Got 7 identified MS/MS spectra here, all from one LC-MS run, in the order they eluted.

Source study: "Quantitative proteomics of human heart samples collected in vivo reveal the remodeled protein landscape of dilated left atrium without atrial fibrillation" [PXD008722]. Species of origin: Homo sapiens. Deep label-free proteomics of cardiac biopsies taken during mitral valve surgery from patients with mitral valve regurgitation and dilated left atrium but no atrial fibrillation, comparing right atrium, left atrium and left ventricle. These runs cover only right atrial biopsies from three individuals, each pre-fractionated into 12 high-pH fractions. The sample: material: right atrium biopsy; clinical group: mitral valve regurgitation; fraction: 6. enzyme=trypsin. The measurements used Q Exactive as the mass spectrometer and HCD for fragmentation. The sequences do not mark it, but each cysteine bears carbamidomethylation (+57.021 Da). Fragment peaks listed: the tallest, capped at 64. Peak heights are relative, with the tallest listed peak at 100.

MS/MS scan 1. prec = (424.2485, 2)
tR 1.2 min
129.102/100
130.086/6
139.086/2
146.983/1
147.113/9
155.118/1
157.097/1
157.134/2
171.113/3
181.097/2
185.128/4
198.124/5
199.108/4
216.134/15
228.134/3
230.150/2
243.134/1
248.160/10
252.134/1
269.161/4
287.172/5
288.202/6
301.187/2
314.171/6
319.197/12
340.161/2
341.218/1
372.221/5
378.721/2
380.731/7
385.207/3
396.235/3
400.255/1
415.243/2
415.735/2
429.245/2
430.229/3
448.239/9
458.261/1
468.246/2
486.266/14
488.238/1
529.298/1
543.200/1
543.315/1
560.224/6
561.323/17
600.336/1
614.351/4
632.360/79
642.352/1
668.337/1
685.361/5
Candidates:
1) SKALEATK, high, 99%
Intensity explained: 84%
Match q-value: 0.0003
Assigned peaks:
| m/z | ion |
|---|---|
| 129.102 | y1-H2O |
| 130.086 | y1-NH3 |
| 147.113 | y1 |
| 157.134 | AL-CO internal |
| 185.128 | AL internal |
| 198.124 | b2-H2O |
| 199.108 | b2-NH3 |
| 216.134 | b2 |
| 230.150 | y2-H2O |
| 243.134 | LE internal |
| 248.160 | y2 |
| 269.161 | b3-H2O |
| 287.172 | b3 |
| 301.187 | y3-H2O |
| 314.171 | ALE internal |
| 319.197 | y3 |
| 372.221 | y7-NH3++ |
| 380.731 | y7++ |
| 385.207 | ALEA internal |
| 400.255 | b4 |
| 415.243 | parent-H2O++ |
| 415.735 | parent-NH3++ |
| 430.229 | y4-H2O |
| 448.239 | y4 |
| 529.298 | b5 |
| 543.315 | y5-H2O |
| 561.323 | y5 |
| 600.336 | b6 |
| 614.351 | y6-H2O |
| 632.360 | y6 |
Likely co-fragmented peptide: KKEAGGGGVGGPGAK, charge 3, m/z 423.90; its peaks: y5 429.245, y6 486.266, y8 642.352, b8 685.361

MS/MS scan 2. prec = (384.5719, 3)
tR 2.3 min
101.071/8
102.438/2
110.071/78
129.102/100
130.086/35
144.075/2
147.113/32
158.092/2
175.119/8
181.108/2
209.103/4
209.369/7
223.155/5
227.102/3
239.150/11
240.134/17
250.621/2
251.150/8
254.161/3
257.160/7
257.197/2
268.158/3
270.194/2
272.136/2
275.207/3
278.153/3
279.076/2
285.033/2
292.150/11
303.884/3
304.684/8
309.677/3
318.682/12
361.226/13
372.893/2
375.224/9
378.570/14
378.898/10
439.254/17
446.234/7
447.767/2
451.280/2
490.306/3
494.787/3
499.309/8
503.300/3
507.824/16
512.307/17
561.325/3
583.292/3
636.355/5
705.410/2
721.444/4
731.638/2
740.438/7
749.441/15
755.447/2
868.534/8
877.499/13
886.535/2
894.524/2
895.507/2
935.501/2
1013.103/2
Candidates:
1) HLRQTIQKK, high, 99%
Intensity explained: 70%
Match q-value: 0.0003
Assigned peaks:
| m/z | ion |
|---|---|
| 101.071 | Imm-Q |
| 110.071 | Imm-H |
| 129.102 | y1-H2O |
| 130.086 | y1-NH3 |
| 147.113 | y1 |
| 223.155 | a2 |
| 251.150 | b2 |
| 257.160 | QK internal |
| 257.197 | y2-H2O |
| 268.158 | b4++ |
| 270.194 | LR internal |
| 275.207 | y2 |
| 309.677 | b5-H2O++ |
| 318.682 | b5++ |
| 375.224 | b6++ |
| 378.570 | parent-H2O+++ |
| 378.898 | parent-NH3+++ |
| 439.254 | b7++ |
| 451.280 | y7++ |
| 494.787 | b8-NH3++ |
| 499.309 | y8-NH3++ |
| 503.300 | b8++ |
| 507.824 | y8++ |
| 636.355 | b5 |
| 721.444 | a6 |
| 749.441 | b6 |
| 877.499 | b7 |

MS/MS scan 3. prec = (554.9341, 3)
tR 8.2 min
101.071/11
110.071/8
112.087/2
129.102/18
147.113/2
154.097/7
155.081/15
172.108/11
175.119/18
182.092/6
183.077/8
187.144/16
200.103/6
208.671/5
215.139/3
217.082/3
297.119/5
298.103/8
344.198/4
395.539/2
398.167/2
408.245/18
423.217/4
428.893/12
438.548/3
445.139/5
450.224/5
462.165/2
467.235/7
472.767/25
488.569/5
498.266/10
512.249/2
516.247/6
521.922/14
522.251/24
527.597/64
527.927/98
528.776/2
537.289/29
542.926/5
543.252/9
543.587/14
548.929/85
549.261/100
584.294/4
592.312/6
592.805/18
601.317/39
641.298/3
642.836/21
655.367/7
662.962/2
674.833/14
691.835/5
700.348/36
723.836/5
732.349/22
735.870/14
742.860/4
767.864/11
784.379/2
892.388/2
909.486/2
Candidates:
1) QADM(ox)QEEKNRIER, high, 99%
Intensity explained: 59%
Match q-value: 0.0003
Assigned peaks:
| m/z | ion |
|---|---|
| 101.071 | a1 |
| 112.087 | Imm-R-NH3 |
| 172.108 | a2 |
| 175.119 | y1 |
| 182.092 | b2-H2O |
| 183.077 | b2-NH3 |
| 200.103 | b2 |
| 297.119 | b3-H2O |
| 298.103 | b3-NH3 |
| 344.198 | y5++ |
| 398.167 | b4-CH4SO |
| 408.245 | y6++ |
| 445.139 | b4-NH3 |
| 450.224 | y10+++ |
| 462.165 | b4 |
| 472.767 | y7++ |
| 488.569 | y11+++ |
| 512.249 | y12+++ |
| 528.776 | y8-NH3++ |
| 537.289 | y8++ |
| 548.929 | parent-H2O+++ |
| 549.261 | parent-NH3+++ |
| 592.312 | y9-H2O++ |
| 592.805 | y9-NH3++ |
| 601.317 | y9++ |
| 642.836 | y10-CH4SO++ |
| 674.833 | y10++ |
| 700.348 | y11-CH4SO++ |
| 723.836 | y11-NH3++ |
| 732.349 | y11++ |
| 735.870 | y12-CH4SO++ |
| 767.864 | y12++ |

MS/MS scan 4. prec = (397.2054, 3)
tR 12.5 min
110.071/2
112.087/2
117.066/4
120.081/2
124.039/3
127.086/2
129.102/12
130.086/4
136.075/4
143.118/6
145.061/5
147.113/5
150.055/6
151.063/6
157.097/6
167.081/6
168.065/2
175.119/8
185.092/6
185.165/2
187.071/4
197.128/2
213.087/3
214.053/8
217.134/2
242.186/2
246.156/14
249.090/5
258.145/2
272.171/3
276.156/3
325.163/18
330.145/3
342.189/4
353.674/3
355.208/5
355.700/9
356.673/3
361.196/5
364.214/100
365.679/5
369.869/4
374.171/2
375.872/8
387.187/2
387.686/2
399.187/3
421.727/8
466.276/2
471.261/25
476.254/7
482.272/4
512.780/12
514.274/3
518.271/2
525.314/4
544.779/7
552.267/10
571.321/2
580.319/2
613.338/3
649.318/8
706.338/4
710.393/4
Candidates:
1) TM(ox)VDPVREAR, high, 99%
Intensity explained: 55%
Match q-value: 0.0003
Assigned peaks:
| m/z | ion |
|---|---|
| 112.087 | Imm-R-NH3 |
| 175.119 | y1 |
| 185.092 | b2-CH4SO |
| 197.128 | PV internal |
| 213.087 | DP internal |
| 246.156 | y2 |
| 249.090 | b2 |
| 330.145 | b3-H2O |
| 355.208 | y6-H2O++ |
| 355.700 | y6-NH3++ |
| 364.214 | y6++ |
| 375.872 | parent-CH4SO+++ |
| 399.187 | b4-CH4SO |
| 421.727 | y7++ |
| 471.261 | y8++ |
| 482.272 | PVRE internal |
| 512.780 | y9-CH4SO++ |
| 514.274 | y4-NH3 |
| 544.779 | y9++ |
| 613.338 | y5-NH3 |
| 710.393 | y6-NH3 |

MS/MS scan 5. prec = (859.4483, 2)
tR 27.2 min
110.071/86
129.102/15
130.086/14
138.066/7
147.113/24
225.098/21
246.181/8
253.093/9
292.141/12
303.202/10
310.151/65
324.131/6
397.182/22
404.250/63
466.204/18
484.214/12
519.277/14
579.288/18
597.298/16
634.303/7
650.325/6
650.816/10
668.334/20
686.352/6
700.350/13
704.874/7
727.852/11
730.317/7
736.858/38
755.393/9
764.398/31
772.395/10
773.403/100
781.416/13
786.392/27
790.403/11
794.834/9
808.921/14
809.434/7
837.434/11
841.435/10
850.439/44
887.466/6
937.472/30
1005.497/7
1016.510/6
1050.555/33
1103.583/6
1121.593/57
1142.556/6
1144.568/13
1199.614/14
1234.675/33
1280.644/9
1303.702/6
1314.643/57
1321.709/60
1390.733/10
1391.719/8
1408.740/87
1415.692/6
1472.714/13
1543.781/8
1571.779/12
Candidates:
1) TAHSSLALFRDDTGVK, high, 99%
Intensity explained: 89%
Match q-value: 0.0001
Assigned peaks:
| m/z | ion |
|---|---|
| 110.071 | Imm-H |
| 129.102 | y1-H2O |
| 130.086 | y1-NH3 |
| 147.113 | y1 |
| 225.098 | HS internal |
| 246.181 | y2 |
| 292.141 | b3-H2O |
| 303.202 | y3 |
| 310.151 | b3 |
| 397.182 | b4 |
| 404.250 | y4 |
| 466.204 | b5-H2O |
| 484.214 | b5 |
| 519.277 | y5 |
| 579.288 | b6-H2O |
| 597.298 | b6 |
| 634.303 | y6 |
| 650.325 | b7-H2O |
| 668.334 | b7 |
| 704.874 | y13++ |
| 727.852 | b14-H2O++ |
| 736.858 | b14++ |
| 764.398 | y14-H2O++ |
| 772.395 | y7-H2O |
| 773.403 | y14++ |
| 781.416 | b8 |
| 786.392 | b15++ |
| 790.403 | y7 |
| 808.921 | y15++ |
| 850.439 | parent-H2O++ |
| 937.472 | y8 |
| 1050.555 | y9 |
| 1103.583 | y10-H2O |
| 1121.593 | y10 |
| 1199.614 | b11 |
| 1234.675 | y11 |
| 1303.702 | y12-H2O |
| 1314.643 | b12 |
| 1321.709 | y12 |
| 1390.733 | y13-H2O |
| 1391.719 | y13-NH3 |
| 1408.740 | y13 |
| 1415.692 | b13 |
| 1472.714 | b14 |
| 1543.781 | a15 |
| 1571.779 | b15 |

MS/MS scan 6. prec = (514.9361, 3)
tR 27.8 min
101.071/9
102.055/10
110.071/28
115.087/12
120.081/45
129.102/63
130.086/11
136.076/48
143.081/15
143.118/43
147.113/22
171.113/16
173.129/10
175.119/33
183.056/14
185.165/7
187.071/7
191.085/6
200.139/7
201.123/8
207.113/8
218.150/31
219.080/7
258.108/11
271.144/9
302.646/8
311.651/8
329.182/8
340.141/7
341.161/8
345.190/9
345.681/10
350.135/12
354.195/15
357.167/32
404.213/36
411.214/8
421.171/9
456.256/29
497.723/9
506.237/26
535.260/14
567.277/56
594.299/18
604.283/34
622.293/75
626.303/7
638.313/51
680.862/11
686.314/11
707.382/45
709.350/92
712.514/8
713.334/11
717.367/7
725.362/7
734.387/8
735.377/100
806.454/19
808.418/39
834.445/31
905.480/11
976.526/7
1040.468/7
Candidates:
1) SRYQSLVAAYGEAK, high, 99%
Intensity explained: 72%
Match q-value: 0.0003
Assigned peaks:
| m/z | ion |
|---|---|
| 101.071 | Imm-Q |
| 102.055 | Imm-E |
| 115.087 | AA-CO internal |
| 129.102 | y1-H2O |
| 130.086 | y1-NH3 |
| 136.076 | Imm-Y |
| 143.081 | AA internal |
| 143.118 | VA-CO internal |
| 147.113 | y1 |
| 171.113 | VA internal |
| 187.071 | GE internal |
| 200.139 | y2-H2O |
| 201.123 | y2-NH3 |
| 218.150 | y2 |
| 258.108 | GEA internal |
| 302.646 | b5-H2O++ |
| 311.651 | b5++ |
| 329.182 | y3-H2O |
| 350.135 | YGE internal |
| 404.213 | y4 |
| 421.171 | AYGE internal |
| 535.260 | b4 |
| 567.277 | y5 |
| 594.299 | a5 |
| 604.283 | b5-H2O |
| 622.293 | b5 |
| 638.313 | y6 |
| 707.382 | a6 |
| 709.350 | y7 |
| 717.367 | b6-H2O |
| 735.377 | b6 |
| 806.454 | a7 |
| 808.418 | y8 |
| 834.445 | b7 |
| 905.480 | b8 |
| 976.526 | b9 |

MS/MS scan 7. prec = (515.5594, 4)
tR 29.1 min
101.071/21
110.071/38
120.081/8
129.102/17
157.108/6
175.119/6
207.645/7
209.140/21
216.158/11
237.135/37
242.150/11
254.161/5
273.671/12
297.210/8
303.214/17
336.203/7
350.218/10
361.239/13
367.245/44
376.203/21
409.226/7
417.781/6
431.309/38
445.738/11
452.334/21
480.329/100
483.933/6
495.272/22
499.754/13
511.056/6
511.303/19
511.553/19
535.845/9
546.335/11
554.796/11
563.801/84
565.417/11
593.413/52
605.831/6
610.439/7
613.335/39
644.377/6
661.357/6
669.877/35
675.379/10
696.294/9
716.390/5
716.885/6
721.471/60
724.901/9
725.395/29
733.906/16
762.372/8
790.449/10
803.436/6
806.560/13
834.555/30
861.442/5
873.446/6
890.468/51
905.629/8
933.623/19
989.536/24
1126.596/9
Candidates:
1) RPLILQLVHVSQEDKRK, high, 99%
Intensity explained: 91%
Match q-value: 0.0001
Assigned peaks:
| m/z | ion |
|---|---|
| 101.071 | Imm-Q |
| 110.071 | Imm-H |
| 129.102 | y1-H2O |
| 175.119 | b3-H2O++ |
| 207.645 | y3-NH3++ |
| 216.158 | y3++ |
| 237.135 | b2-NH3 |
| 242.150 | LQ internal |
| 254.161 | b2 |
| 273.671 | y4++ |
| 297.210 | b5++ |
| 303.214 | y2 |
| 336.203 | VHV internal |
| 350.218 | b3-NH3 |
| 361.239 | b6++ |
| 367.245 | b3 |
| 376.203 | y9+++ |
| 409.226 | y10+++ |
| 417.781 | b7++ |
| 431.309 | y3 |
| 445.738 | y7++ |
| 452.334 | a4 |
| 480.329 | b4 |
| 495.272 | y8++ |
| 511.056 | parent-H2O++++ |
| 511.303 | parent-NH3++++ |
| 511.553 | parent-NH3++++ iso1 |
| 535.845 | b9++ |
| 546.335 | y4 |
| 554.796 | y9-H2O++ |
| 563.801 | y9++ |
| 565.417 | a5 |
| 593.413 | b5 |
| 613.335 | y10++ |
| 669.877 | y11++ |
| 675.379 | y5 |
| 721.471 | b6 |
| 724.901 | y12-H2O++ |
| 725.395 | y12-NH3++ |
| 733.906 | y12++ |
| 790.449 | y13++ |
| 803.436 | y6 |
| 806.560 | a7 |
| 834.555 | b7 |
| 873.446 | y7-NH3 |
| 890.468 | y7 |
| 905.629 | a8 |
| 933.623 | b8 |
| 989.536 | y8 |
| 1126.596 | y9 |